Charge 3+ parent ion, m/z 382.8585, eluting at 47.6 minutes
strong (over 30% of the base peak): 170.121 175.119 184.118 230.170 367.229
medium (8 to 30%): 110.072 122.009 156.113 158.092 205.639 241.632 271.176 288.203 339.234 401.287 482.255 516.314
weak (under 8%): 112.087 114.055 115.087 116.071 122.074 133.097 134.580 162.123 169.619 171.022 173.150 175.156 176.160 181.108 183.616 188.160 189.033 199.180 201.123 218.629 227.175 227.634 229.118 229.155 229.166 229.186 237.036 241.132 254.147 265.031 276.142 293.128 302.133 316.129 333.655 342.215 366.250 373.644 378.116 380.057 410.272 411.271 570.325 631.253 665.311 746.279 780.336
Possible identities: {"(tmt)-HDC(mmts)DLLR": "99%"}
Molecular formula: C44[13C]4H80N13[15N]O14S2 | Monoisotopic mass: 1145.5524 Da | Precursor mass error: +1.1 ppm | Share of listed intensity explained: 63% | Bonds covered: 6 of 6 | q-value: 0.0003 | Measured neutral mass: 1145.554 Da | Order not fixed by the main ion series: none
Ions assigned: 110.072 Imm-H; 112.087 Imm-R-17; 158.092 y(1)-17; 175.119 y(1); 184.118 b(1)^2+; 199.180 int LL-28; 201.123 int DL-28; 227.175 int LL; 229.118 int DL; 230.170 cleaved tag; 237.036 int DC(mmts)-28; 241.632 b(2)^2+; 265.031 int DC(mmts); 271.176 y(2)-17; 288.203 y(2); 316.129 b(3)^2+; 339.234 a(1); 367.229 b(1); 373.644 b(4)^2+; 378.116 int C(mmts)DL; 380.057 int DC(mmts)D; 401.287 y(3); 482.255 b(2); 516.314 y(4); 631.253 b(3); 665.311 y(5); 746.279 b(4); 780.336 y(6)

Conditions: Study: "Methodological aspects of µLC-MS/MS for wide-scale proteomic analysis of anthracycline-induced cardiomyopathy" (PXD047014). Material from Oryctolagus cuniculus was analysed. Digestion was done with trypsin. Instrument: Q Exactive; fragmentation: HCD.